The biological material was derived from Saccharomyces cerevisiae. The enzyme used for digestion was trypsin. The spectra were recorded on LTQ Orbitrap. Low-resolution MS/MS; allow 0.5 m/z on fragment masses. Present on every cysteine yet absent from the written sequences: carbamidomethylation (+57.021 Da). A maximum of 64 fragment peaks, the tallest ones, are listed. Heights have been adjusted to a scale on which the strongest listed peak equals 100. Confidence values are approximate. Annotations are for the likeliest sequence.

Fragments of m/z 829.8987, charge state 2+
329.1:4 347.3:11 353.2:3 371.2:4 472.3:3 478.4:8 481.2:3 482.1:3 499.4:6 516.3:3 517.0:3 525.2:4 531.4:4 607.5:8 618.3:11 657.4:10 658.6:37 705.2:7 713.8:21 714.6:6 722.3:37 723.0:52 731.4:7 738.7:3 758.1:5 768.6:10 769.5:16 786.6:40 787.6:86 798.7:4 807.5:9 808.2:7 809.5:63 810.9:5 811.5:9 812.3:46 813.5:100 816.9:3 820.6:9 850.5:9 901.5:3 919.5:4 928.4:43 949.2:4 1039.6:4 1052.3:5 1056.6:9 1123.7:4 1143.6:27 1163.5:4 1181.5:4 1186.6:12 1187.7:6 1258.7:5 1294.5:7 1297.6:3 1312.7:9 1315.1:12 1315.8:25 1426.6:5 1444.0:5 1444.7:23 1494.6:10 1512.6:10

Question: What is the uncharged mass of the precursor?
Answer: The m/z less the proton mass (1.00728), all multiplied by 2, is 1657.783 Da.

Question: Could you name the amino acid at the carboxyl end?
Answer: Lysine (K)

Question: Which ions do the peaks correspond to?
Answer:
353.2  y3
516.3  b5
658.6  y12^2
723.0  y13^2
731.4  b7
928.4  y8
1039.6  y9-NH3
1056.6  y9
1143.6  y10
1258.7  y11
1297.6  y12-H2O
1315.8  y12
1426.6  y13-H2O
1444.7  y13

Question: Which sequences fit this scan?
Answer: TIEGDSQLSDEMSIK[+6.0201], almost certain

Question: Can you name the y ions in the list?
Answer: y3, y8, y9, y10, y11, y12 and y13.

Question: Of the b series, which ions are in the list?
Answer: b5 and b7.

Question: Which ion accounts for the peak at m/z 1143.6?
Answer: At m/z 1143.6 the ion is y10, which denotes the last 10 residues (SQLSDEMSIK), charge 1+.

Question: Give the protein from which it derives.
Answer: Clustered mitochondria protein 1 (CLU1, Q03690), residues 76 to 90.